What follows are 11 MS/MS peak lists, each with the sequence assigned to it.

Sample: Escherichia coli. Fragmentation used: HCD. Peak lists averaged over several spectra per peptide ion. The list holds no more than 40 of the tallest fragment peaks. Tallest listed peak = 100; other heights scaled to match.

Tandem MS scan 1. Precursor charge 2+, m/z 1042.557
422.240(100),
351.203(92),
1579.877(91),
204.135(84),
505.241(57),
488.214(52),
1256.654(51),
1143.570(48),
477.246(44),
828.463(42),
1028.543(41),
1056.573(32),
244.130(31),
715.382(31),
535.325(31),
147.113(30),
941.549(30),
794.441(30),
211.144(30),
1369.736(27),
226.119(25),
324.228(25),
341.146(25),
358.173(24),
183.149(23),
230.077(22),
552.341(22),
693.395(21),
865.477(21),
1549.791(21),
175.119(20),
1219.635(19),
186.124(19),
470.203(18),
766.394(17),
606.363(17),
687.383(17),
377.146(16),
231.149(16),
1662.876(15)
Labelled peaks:
- 147.113: y1 +K
- 204.135: y2 +G
- 351.203: y3 +F
- 422.240: y4 +A
- 535.325: y5 +I
- 606.363: y6 +A
- 693.395: y7 +S
- 794.441: y8 +T
- 865.477: y9 +A
- 1028.543: y10 +Y
- 1143.570: y11 +D
- 1256.654: y12 +L
- 1369.736: y13 +L
- 1579.877: y15 +PL
- 244.130: b2 +KD
- 358.173: b3 +N
- 505.241: b4 +F
- 715.382: b6 +PL
- 828.463: b7 +L
- 941.549: b8 +L
- 1056.573: b9 +D
- 1219.635: b10 +Y
- 1549.791: b14
- 1662.876: b15 +I
- 186.124: y2-H2O
- 226.119: b2-H2O
- 341.146: b3-NH3
- 488.214: b4-NH3
- 766.394: b14-H2O++
- 477.246: a4
- 687.383: a6
- 183.149: PL-CO internal
- 211.144: PL internal
- 230.077: DN internal
- 324.228: PLL internal
- 377.146: DNF internal
- 552.341: PLLLD internal
Leading candidate: KDNFPLLLDYATSAIAFGK (very strong)
Elemental formula: C98H150N22O28
Calculated monoisotopic mass: 2083.0990 Da
Protein's organism: Escherichia coli
Residues whose order the peaks leave open: K1-D2, P5-L6

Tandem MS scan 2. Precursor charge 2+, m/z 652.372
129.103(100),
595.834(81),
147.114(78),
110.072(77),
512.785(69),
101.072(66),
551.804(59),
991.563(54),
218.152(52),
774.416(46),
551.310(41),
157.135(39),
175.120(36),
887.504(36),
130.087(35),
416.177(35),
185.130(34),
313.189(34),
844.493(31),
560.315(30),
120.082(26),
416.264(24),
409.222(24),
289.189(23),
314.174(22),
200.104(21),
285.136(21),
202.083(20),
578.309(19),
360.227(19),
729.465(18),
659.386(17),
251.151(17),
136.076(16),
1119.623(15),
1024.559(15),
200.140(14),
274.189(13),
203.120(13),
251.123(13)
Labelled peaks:
- 147.114: y1 +K
- 218.152: y2 +A
- 289.189: y3 +A
- 360.227: y4 +A
- 729.465: y7 +KQL
- 844.493: y8 +D
- 991.563: y9 +F
- 1119.623: y10 +Q
- 560.315: y10++
- 595.834: y11++ +A
- 185.130: b2 +IA
- 313.189: b3 +Q
- 129.103: y1-H2O
- 130.087: y1-NH3
- 200.140: y2-H2O
- 551.310: y10-H2O++
- 551.804: y10-NH3++
- 157.135: a2
- 200.104: AQ internal
- 101.072: Q immonium
- 120.082: F immonium
Leading candidate: IAQFDKQLAAAK (very strong)
Elemental formula: C59H98N16O17
Calculated monoisotopic mass: 1302.7296 Da
Protein's organism: Escherichia coli
Residues whose order the peaks leave open: K6-L8

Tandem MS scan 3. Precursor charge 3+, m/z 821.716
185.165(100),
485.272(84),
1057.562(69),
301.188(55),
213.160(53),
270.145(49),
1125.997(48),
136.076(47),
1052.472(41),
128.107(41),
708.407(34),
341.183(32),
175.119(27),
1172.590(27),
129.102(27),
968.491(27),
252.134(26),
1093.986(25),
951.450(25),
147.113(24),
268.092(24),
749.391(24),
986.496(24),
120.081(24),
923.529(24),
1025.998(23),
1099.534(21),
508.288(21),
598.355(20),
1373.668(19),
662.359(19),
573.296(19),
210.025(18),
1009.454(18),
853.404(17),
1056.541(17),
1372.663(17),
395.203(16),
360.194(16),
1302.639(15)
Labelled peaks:
- 175.119: y1 +R
- 395.203: y3 +GY
- 508.288: y4 +I
- 708.407: y6 +TV
- 986.496: y8 +YD
- 951.450: y16++
- 1052.472: y18++ +SD
- 1125.997: y19++ +M(ox)
- 213.160: b2 +IV
- 360.194: b3 +M(ox)
- 968.491: y8-H2O
- 1093.986: y19-CH4SO++
- 185.165: a2
- 136.076: Y immonium
Leading candidate: IVM(ox)SDAERTDDDLYDTVIGYR (strong)
Elemental formula: C104H163N27O40S
Calculated monoisotopic mass: 2462.1271 Da
Protein's organism: Escherichia coli
Residues whose order the peaks leave open: I1-V2, S4-D5, A6-L13, Y14-D15, T16-V17, G19-Y20

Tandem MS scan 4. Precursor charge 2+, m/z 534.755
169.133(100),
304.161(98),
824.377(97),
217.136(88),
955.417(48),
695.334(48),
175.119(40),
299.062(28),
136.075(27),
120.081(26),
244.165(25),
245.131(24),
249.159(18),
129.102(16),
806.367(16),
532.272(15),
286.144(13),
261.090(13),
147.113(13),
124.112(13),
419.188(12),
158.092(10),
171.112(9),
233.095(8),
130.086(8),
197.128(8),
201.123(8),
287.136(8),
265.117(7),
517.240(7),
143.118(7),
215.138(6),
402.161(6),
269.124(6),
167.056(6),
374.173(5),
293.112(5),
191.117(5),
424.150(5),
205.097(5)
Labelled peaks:
- 175.119: y1 +R
- 304.161: y2 +E
- 419.188: y3 +D
- 532.272: y4 +L
- 695.334: y5 +Y
- 824.377: y6 +E
- 955.417: y7 +M
- 245.131: b2 +IM
- 374.173: b3 +E
- 158.092: y1-NH3
- 287.136: y2-NH3
- 402.161: y3-NH3
- 806.367: y6-H2O
- 217.136: a2
- 233.095: ME-CO internal
- 261.090: ME internal
- 265.117: EY-CO internal
- 293.112: EY internal
- 424.150: MEY internal
- 136.075: Y immonium
Leading candidate: IMEYLDER (very strong)
Elemental formula: C46H73N11O16S
Calculated monoisotopic mass: 1067.4957 Da
Protein's organism: Escherichia coli
Residues whose order the peaks leave open: none

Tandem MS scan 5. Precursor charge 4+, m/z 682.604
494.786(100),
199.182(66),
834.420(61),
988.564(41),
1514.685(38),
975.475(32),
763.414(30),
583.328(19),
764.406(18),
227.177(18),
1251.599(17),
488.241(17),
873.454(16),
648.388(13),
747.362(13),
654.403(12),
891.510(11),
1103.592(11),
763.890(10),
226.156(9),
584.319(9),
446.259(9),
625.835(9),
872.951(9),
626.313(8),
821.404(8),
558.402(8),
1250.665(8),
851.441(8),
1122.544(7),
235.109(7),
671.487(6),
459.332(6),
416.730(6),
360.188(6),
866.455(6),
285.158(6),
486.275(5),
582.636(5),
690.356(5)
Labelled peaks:
- 648.388: y5
- 763.414: y6 +D
- 891.510: y7 +K
- 446.259: y7++
- 988.564: y8 +P
- 494.786: y8++
- 1103.592: y9 +D
- 1250.665: y10 +F
- 625.835: y10++
- 690.356: y11++ +E
- 763.890: y12++ +F
- 821.404: y13++ +D
- 834.420: y20+++
- 227.177: b2 +II
- 486.275: y8-NH3++
- 199.182: a2
- 226.156: PK internal
- 747.362: PYRGSW internal
- 764.406: y6 13C
Leading candidate: IIPYRGSWLDFEFDPKDNLFVR (strong)
Elemental formula: C130H187N31O34
Calculated monoisotopic mass: 2726.3857 Da
Protein's organism: Escherichia coli
Residues whose order the peaks leave open: P3-L9, N18-R22

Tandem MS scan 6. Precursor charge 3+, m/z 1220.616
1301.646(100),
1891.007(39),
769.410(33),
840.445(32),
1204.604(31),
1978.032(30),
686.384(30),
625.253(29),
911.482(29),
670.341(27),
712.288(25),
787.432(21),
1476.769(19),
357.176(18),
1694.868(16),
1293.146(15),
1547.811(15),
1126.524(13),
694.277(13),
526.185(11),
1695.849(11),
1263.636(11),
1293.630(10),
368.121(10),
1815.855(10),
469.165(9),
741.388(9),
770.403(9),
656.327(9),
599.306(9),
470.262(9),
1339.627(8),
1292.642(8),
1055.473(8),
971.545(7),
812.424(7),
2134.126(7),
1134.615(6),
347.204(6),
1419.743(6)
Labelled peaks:
- 347.204: y3 +ATR
- 686.384: y6 +PEI
- 787.432: y7 +T
- 971.545: y9 +AI
- 1134.615: y10 +Y
- 1419.743: y13 +GVE
- 1476.769: y14 +G
- 1547.811: y15 +A
- 1694.868: y16 +F
- 1891.007: y18 +PV
- 1978.032: y19 +S
- 2134.126: y21 +GV
- 1301.646: y25++
- 770.403: y7-NH3
- 1293.146: y25-NH3++
- 1292.642: b13-H2O
- 1293.630: b13-NH3
- 368.121: DHD internal
- 469.165: DHDT internal
- 1695.849: y16 13C
Leading candidate: KAN(deam)VPGGASFKDHDTGVSPVFAGGVEYAITPEIATR (strong)
Elemental formula: C163H251N43O53
Calculated monoisotopic mass: 3658.8267 Da
Residues whose order the peaks leave open: K1-K11, D12-T15, G16-V17, P19-V20, G24-E26, A28-I29, P31-I33, A34-R36

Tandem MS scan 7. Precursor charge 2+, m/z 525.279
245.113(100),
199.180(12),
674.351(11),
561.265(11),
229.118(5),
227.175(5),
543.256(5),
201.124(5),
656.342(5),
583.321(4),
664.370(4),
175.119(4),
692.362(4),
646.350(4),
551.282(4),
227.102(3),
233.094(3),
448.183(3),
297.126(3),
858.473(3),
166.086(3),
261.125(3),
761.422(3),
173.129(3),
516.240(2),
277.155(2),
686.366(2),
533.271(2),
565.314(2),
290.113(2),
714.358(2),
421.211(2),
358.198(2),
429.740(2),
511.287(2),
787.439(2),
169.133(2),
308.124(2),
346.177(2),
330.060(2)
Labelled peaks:
- 245.113: y2 +PE
- 358.198: y3 +L
- 227.175: b2 +II
- 692.362: b7
- 227.102: y2-H2O
- 511.287: b6-H2O
- 674.351: b7-H2O
- 787.439: b8-H2O
- 199.180: a2
- 664.370: a7
- 277.155: YL internal
- 290.113: GSY-H2O internal
- 308.124: GSY internal
- 421.211: GSYL internal
Leading candidate: IIGTGSYLPE (strong)
Elemental formula: C48H76N10O16
Calculated monoisotopic mass: 1048.5441 Da
Protein's organism: Escherichia coli
Residues whose order the peaks leave open: G3-Y7, P9-E10

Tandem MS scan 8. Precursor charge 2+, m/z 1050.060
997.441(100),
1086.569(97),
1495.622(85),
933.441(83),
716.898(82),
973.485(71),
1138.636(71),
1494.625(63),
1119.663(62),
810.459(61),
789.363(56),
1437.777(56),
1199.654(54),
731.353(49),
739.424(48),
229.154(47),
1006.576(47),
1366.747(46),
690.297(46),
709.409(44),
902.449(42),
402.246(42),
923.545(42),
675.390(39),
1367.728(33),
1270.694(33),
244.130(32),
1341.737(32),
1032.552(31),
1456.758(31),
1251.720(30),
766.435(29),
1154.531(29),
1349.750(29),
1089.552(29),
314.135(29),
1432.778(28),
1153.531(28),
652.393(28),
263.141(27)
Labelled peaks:
- 263.141: y2 +LM
- 709.409: b6
- 1006.576: b9 +PTV
- 1119.663: b10 +L
- 1349.750: b12 +TE
- 1432.778: b13-H2O
- 716.898: b13-H2O++
- 766.435: b14-H2O++
Leading candidate: ILLMHTPTVLTETVADTLM (strong)
Elemental formula: C93H159N21O29S2
Calculated monoisotopic mass: 2098.1054 Da
Protein's organism: Escherichia coli
Residues whose order the peaks leave open: I1-T6, P7-V9, T11-E12, T13-T17, L18-M19

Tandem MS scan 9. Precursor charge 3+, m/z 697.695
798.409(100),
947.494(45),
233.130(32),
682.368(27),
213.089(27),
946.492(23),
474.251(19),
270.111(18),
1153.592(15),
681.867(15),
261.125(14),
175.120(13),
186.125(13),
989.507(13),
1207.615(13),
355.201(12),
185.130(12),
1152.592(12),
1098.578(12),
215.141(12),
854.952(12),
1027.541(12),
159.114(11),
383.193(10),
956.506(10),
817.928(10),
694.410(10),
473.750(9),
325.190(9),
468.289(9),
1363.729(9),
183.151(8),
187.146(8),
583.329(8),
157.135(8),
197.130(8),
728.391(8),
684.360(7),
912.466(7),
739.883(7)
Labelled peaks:
- 175.120: y1 +R
- 728.391: y5
- 684.360: y12++
- 798.409: y14++ +PM
- 854.952: y15++ +I
- 912.466: y16++ +D
- 989.507: y18++ +GP
- 383.193: b4
- 355.201: a4
- 270.111: GPD internal
Leading candidate: IGPDIPMAIVGSPDYFSRR (strong)
Elemental formula: C94H147N25O27S
Calculated monoisotopic mass: 2090.0619 Da
Protein's organism: Escherichia coli
Residues whose order the peaks leave open: G2-P3, P6-M7, A8-D14, Y15-R18

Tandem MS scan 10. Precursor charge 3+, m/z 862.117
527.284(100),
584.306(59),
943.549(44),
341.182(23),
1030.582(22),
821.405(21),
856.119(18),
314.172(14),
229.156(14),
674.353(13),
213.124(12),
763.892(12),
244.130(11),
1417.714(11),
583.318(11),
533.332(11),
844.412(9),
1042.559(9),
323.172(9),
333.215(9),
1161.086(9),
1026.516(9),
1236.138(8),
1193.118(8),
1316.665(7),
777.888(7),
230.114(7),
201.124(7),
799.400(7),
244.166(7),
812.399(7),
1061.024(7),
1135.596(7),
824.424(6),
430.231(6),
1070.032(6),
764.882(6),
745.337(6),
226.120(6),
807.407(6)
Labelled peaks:
- 333.215: y3 +SVK
- 533.332: y5 +SI
- 943.549: y9
- 1030.582: y10 +S
- 1042.559: y19++
- 1135.596: y21++ +GE
- 1236.138: y23++ +SN
- 824.424: y23+++
- 201.124: b2 +IS
- 1316.665: b12
- 1417.714: b13 +T
- 777.888: b14++ +H
- 821.405: b15++ +S
- 1026.516: b19++
- 1070.032: b20++ +S
- 229.156: y2-NH3
- 763.892: y14-NH3++
- 812.399: b15-H2O++
- 1061.024: b20-H2O++
- 1161.086: b22-H2O++
- 856.119: precursor-H2O+++
- 230.114: QT internal
- 314.172: VVD internal
Leading candidate: ISNGEGVERVFQTHSPVVDSISVK (strong)
Elemental formula: C112H182N32O38
Calculated monoisotopic mass: 2583.3293 Da
Protein's organism: Escherichia coli
Residues whose order the peaks leave open: G4-E5, G6-Q12, P16-D19, S22-K24

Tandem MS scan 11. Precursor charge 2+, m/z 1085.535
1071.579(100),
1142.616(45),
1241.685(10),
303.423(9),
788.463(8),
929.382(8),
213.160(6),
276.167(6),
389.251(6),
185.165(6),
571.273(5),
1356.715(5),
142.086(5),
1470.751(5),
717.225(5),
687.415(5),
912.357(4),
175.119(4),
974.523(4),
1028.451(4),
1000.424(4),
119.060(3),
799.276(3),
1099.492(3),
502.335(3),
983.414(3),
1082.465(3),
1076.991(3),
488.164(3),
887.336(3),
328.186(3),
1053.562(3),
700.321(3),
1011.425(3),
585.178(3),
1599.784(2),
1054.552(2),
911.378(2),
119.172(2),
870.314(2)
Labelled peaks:
- 175.119: y1 +R
- 276.167: y2 +T
- 389.251: y3 +L
- 502.335: y4 +L
- 687.415: y6 +GQ
- 788.463: y7 +T
- 974.523: y9 +GE
- 1071.579: y10 +P
- 1142.616: y11 +A
- 1241.685: y12 +V
- 1356.715: y13 +D
- 1470.751: y14 +N
- 1599.784: y15 +E
- 213.160: b2 +IV
- 328.186: b3 +D
- 571.273: b5 +QD
- 700.321: b6 +E
- 929.382: b8 +ND
- 1028.451: b9 +V
- 1099.492: b10 +A
- 1053.562: y10-H2O
- 1054.552: y10-NH3
- 911.378: b8-H2O
- 912.357: b8-NH3
- 1011.425: b9-NH3
- 1082.465: b10-NH3
- 185.165: a2
- 488.164: DQDE internal
Leading candidate: IVDQDENDVAPGETGQLLTR (very strong)
Elemental formula: C90H148N26O36
Calculated monoisotopic mass: 2169.0550 Da
Residues whose order the peaks leave open: I1-V2, Q4-D5, G12-E13, G15-Q16